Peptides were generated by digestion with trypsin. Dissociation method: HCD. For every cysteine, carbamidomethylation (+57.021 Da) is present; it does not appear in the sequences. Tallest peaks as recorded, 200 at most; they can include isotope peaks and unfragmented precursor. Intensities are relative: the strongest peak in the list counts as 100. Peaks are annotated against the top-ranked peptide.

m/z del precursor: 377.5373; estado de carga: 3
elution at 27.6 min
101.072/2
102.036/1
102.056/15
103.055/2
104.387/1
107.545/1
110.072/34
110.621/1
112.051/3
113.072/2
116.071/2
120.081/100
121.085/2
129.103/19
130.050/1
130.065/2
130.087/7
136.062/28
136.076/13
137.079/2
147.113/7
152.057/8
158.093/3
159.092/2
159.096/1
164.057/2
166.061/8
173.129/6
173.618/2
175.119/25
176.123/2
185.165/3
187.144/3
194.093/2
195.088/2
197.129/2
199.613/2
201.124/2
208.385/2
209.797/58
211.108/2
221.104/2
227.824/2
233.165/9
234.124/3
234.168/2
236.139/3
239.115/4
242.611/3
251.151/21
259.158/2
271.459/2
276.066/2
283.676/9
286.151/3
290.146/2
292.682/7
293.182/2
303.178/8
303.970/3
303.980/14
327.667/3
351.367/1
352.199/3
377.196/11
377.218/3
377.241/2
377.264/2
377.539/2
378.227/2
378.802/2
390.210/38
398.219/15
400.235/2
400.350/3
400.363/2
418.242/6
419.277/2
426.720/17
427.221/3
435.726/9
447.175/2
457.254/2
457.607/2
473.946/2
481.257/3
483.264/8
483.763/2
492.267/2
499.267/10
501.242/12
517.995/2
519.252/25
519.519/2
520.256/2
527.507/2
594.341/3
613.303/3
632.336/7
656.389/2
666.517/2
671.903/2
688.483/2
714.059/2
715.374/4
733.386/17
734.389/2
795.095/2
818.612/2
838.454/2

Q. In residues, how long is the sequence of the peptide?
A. It has 9 residues.

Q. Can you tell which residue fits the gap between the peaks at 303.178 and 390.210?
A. Gap of 87.032 observed, consistent with residue mass 87.032 for serine (S).

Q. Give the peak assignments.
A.
Imm-Q	101.07
Imm-E	102.06
Imm-H	110.07
Imm-F	120.08
Imm-F isotope	121.09
y1-NH3	158.09
y1	175.12
y1 isotope	176.12
b3^2+	199.61
int. HT-H2O	221.10
a2	233.17
a2 isotope	234.17
int. HT	239.12
int. IH	251.15
y2-NH3	286.15
y2	303.18
int. IHT	352.20
precursor^3+	377.54
y3	390.21
b3	398.22
y7-H2O^2+	426.72
y7-H2O^2+ isotope	427.22
y7^2+	435.73
b4-H2O	481.26
y8-H2O^2+	483.26
y8-H2O^2+ isotope	483.76
y8^2+	492.27
b4	499.27
y4-H2O	501.24
y4	519.25
y4 isotope	520.26
b5-H2O	594.34
y5	632.34
y6-H2O	715.37
y6	733.39
y6 isotope	734.39

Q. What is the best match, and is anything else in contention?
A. FIHTLESQR - 0.99

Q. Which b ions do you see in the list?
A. b3 and b4.

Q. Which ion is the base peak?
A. The peak at m/z 120.081 is assigned to Imm-F, which represents the immonium ion of phenylalanine.

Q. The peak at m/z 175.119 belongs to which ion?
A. The ion y1 accounts for m/z 175.119: the last residue (R), charge 1+.

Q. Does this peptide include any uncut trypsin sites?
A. No site was missed.